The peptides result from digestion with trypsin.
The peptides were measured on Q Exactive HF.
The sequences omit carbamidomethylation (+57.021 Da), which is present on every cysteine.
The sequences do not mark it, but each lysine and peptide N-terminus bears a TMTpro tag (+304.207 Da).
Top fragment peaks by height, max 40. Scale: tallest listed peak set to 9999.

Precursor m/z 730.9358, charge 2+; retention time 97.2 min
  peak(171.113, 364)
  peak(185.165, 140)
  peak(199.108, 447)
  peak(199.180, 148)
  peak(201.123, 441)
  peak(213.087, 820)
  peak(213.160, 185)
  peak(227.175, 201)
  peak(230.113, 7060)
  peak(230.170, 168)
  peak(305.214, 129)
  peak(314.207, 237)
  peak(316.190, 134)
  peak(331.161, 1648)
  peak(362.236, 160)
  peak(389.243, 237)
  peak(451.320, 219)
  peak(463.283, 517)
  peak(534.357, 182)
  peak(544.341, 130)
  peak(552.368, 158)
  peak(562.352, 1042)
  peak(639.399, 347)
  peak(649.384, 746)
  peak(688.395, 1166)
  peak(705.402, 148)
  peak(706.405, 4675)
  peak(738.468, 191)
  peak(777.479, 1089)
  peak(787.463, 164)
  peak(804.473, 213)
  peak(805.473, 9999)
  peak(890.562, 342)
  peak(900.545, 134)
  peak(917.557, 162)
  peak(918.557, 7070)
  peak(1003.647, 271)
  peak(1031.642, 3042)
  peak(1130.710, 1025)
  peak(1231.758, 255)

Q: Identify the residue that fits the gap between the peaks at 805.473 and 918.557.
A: For a gap of 113.084, the match is leucine or isoleucine (L/I), with residue mass 113.084.

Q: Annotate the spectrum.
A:
| m/z | ion |
|---|---|
| 230.113 | y2+ |
| 331.161 | y3+ |
| 362.236 | b1+ |
| 463.283 | b2+ |
| 562.352 | b3+ |
| 649.384 | b4+ |
| 706.405 | b5+ |
| 805.473 | b6+ |
| 918.557 | b7+ |
| 1031.642 | b8+ |
| 1130.710 | b9+ |
| 1231.758 | b10+ |
| 213.087 | y2-NH3+ |
| 544.341 | b3-H2O+ |
| 688.395 | b5-H2O+ |
| 787.463 | b6-H2O+ |
| 900.545 | b7-H2O+ |
| 534.357 | a3+ |
| 777.479 | a6+ |
| 890.562 | a7+ |
| 1003.647 | a8+ |
| 171.113 | int TP-CO |
| 185.165 | int VL-CO |
| 199.108 | int TP |
| 199.180 | int LL-CO |
| 201.123 | int TV |
| 213.160 | int VL |
| 227.175 | int LL |
| 314.207 | int LVT |
| 305.214 | intact tag |

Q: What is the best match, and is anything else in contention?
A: GTVSGVLLVTPN, 0.99

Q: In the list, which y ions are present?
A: y2 and y3.

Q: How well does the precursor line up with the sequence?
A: Referenced to the computed m/z of 730.9358, the error is 0.0 ppm.

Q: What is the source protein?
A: Oxidation resistance protein 1 (Oxr1, Q4V8B0), residues 220 to 231.

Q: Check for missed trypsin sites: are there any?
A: It has none.